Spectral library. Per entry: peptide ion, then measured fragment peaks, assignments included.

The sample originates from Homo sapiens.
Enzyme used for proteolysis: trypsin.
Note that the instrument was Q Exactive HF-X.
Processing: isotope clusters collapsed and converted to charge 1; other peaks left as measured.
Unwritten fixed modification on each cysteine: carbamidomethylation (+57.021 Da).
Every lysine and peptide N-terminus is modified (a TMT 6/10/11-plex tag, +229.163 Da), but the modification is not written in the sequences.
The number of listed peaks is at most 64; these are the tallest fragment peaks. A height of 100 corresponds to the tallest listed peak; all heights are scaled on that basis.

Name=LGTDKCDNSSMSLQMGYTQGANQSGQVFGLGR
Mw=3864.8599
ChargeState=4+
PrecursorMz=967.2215
	{101.071, 29} imm Q
	{104.053, 23} imm M
	{120.081, 9} imm F
	{136.076, 88} imm Y
	{158.093, 12} y1-NH3
	{173.129, 8} internal-SL-CO
	{175.119, 29} y1
	{186.088, 20} internal-QG
	{193.098, 13}
	{201.124, 8} internal-SL
	{215.114, 15} y2-NH3
	{226.083, 8}
	{230.114, 19} internal-TQ
	{230.171, 42} intact tag
	{232.141, 75} y2
	{242.151, 8} internal-LQ
	{243.109, 18} internal-NQ
	{260.107, 7} internal-QM
	{265.119, 9} internal-YT
	{273.120, 9} internal-QSG
	{287.136, 13} internal-TQG
	{304.130, 10} internal-GYT-H2O
	{315.260, 8} a1
	{322.140, 8} internal-GYT
	{343.255, 16} b1
	{345.225, 14} y3
	{402.247, 67} y4
	{549.316, 63} y5
	{616.352, 27} b4
	{648.385, 26} y6
	{833.466, 34} y8
	{920.498, 51} y9
	{973.610, 11} b5
	{1031.532, 10} y10-NH3
	{1048.558, 16} y10
	{1162.599, 26} y11
	{1233.637, 11} y12
	{1248.669, 63} b7
	{1273.631, 8} y13-NH3
	{1290.657, 38} y13
	{1362.713, 22} b8
	{1418.717, 11} y14
	{1431.734, 9} b9-H2O
	{1449.745, 29} b9
	{1508.783, 12} a10
	{1518.764, 28} b10-H2O
	{1536.778, 45} b10
	{1639.823, 17} a11
	{1649.806, 15} b11-H2O
	{1667.818, 51} b11
	{1726.855, 15} a12
	{1736.839, 72} b12-H2O
	{1754.850, 99} b12
	{1849.924, 32} b13-H2O
	{1867.936, 58} b13
	{1884.961, 22}
	{1967.999, 20} a14
	{1977.978, 11} b14-H2O
	{1995.994, 100} b14
	{2127.033, 27} b15
	{2167.032, 10} b16-NH3
	{2184.056, 45} b16
	{2319.125, 12} a17
	{2347.119, 12} b17
//
Est. probability: 99%

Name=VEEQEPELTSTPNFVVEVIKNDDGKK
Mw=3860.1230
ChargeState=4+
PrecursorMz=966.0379
	{102.055, 7} imm E
	{110.071, 5}
	{120.081, 7} imm F
	{171.077, 7}
	{173.150, 3}
	{176.160, 3}
	{184.108, 3} internal-PN-CO
	{199.108, 15} internal-TP
	{212.103, 24} internal-PN
	{215.140, 4} internal-LT
	{227.103, 47} internal-EP
	{230.171, 36} intact tag
	{241.082, 3}
	{301.244, 4} a1
	{329.240, 10} b1
	{331.179, 4}
	{338.135, 3} internal-EPE-H2O
	{340.188, 13} internal-PEL
	{356.146, 3} internal-EPE
	{359.173, 24} internal-PNF
	{376.277, 11} y1
	{422.717, 5}
	{430.246, 4}
	{441.236, 5} internal-PELT
	{458.242, 9} internal-PNFV
	{458.282, 11} b2
	{587.325, 17} b3
	{604.352, 4}
	{633.431, 4}
	{687.391, 4} a4
	{715.384, 30} b4
	{768.521, 3}
	{790.557, 43} y3
	{816.432, 12} a5
	{844.428, 100} b5
	{905.584, 16} y4
	{941.482, 3} b6
	{1042.530, 5} a7
	{1052.508, 4} b7-H2O
	{1070.524, 47} b7
	{1134.656, 8} y6
	{1183.608, 13} b8
	{1266.642, 5} b9-H2O
	{1284.655, 12} b9
	{1353.674, 4} b10-H2O
	{1454.723, 5} b11-H2O
	{1472.737, 4} b11
	{1491.913, 13} y7
	{1599.861, 5}
	{1604.999, 13} y8
	{1704.067, 16} y9
	{1833.109, 20} y10
	{1932.179, 36} y11
	{2031.250, 19} y12
	{2178.317, 15} y13
	{2232.285, 10}
	{2275.335, 3} y14-NH3
	{2292.362, 11} y14
	{2303.330, 4}
	{2372.392, 11} y15-NH3
	{2389.413, 79} y15
	{2490.461, 7} y16
	{2577.493, 7} y17
	{2678.543, 5} y18
//
Est. probability: 99%

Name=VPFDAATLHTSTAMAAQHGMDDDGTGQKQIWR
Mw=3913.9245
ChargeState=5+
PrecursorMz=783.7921
	{101.071, 8} imm Q
	{104.053, 5} imm M
	{110.071, 100} imm H
	{175.119, 15} y1
	{195.088, 9} internal-HG
	{221.104, 5} internal-HT-H2O
	{230.171, 33} intact tag
	{239.114, 9} internal-HT
	{242.114, 3}
	{249.099, 4}
	{251.151, 6} internal-LH
	{301.244, 16} a1
	{329.239, 36} b1
	{360.156, 6} internal-PFD
	{361.199, 4} y2
	{376.277, 9}
	{523.346, 4}
	{637.389, 6}
	{688.389, 26} b4
	{759.426, 18} b5
	{830.463, 12} b6
	{889.597, 4}
	{913.500, 14} b7-H2O
	{931.511, 16} b7
	{953.492, 3}
	{954.494, 6}
	{1026.584, 5} b8-H2O
	{1035.662, 6}
	{1044.595, 9} b8
	{1123.698, 5}
	{1181.654, 9} b9
	{1192.719, 3}
	{1255.733, 12}
	{1264.704, 4}
	{1283.725, 22}
	{1302.750, 40} y9
	{1396.812, 7}
	{1417.778, 16} y10
	{1434.761, 4}
	{1452.769, 6} b12-H2O
	{1470.782, 4} b12
	{1510.857, 3}
	{1523.809, 16} b13-H2O
	{1532.806, 13} y11
	{1541.821, 11} b13
	{1647.833, 9} y12
	{1672.860, 8} b14
	{1712.917, 4}
	{1743.900, 8} b15
	{1778.872, 10} y13
	{1814.940, 4} b16
	{1835.895, 48} y14
	{1955.939, 4} y15-NH3
	{1972.953, 39} y15
	{2083.991, 11} y16-NH3
	{2172.048, 6} y17
	{2193.174, 17}
	{2243.088, 7} y18
	{2332.281, 11}
	{2349.299, 78}
	{2633.245, 5} y22
	{2734.293, 5} y23
	{2853.340, 9} y24-H2O
	{3131.796, 4}
//
Est. probability: 99%

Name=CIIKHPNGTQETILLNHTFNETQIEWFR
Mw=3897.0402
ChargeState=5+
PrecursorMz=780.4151
	{101.071, 11} imm Q
	{102.055, 5} imm E
	{110.072, 50} imm H
	{120.081, 9} imm F
	{159.092, 8} imm W
	{175.119, 17} y1
	{187.145, 6} internal-TI-CO
	{212.104, 10} internal-PN
	{215.140, 5} internal-TI
	{227.176, 4} internal-II
	{230.114, 6} internal-TQ
	{230.171, 22} intact tag
	{239.115, 5} internal-HT
	{252.110, 9} internal-NH
	{269.125, 6} internal-PNG
	{305.161, 8} y2-NH3
	{322.188, 8} y2
	{352.160, 5}
	{358.230, 4}
	{390.202, 8} b1
	{503.286, 7} b2
	{508.268, 20} y3
	{616.371, 5} b3
	{637.311, 19} y4
	{750.396, 15} y5
	{878.454, 8} y6
	{945.635, 8} a4
	{973.629, 51} b4
	{979.502, 10} y7
	{1066.698, 4}
	{1082.694, 49} a5
	{1108.545, 5} y8
	{1110.689, 100} b5
	{1222.587, 9} y9
	{1224.767, 5}
	{1293.791, 6} a7
	{1321.785, 25} b7
	{1369.657, 14} y10
	{1378.807, 19} b8
	{1435.833, 6}
	{1444.816, 4}
	{1451.860, 9} a9
	{1461.844, 27} b9-H2O
	{1470.704, 10} y11
	{1479.856, 13} b9
	{1496.881, 5}
	{1562.891, 4}
	{1579.918, 7} a10
	{1589.752, 4} y12-H2O
	{1589.897, 12} b10-H2O
	{1607.913, 16} b10
	{1708.962, 6} a11
	{1719.936, 5} b11-NH3
	{1736.957, 27} b11
	{1792.986, 6}
	{1802.972, 12}
	{1819.993, 43} b12-H2O
	{1838.006, 26} b12
	{1933.078, 6} b13-H2O
	{1951.090, 10} b13
	{2064.176, 7} b14
	{2962.628, 9}
	{3101.730, 4}
	{3118.750, 21}
//
Est. probability: 99%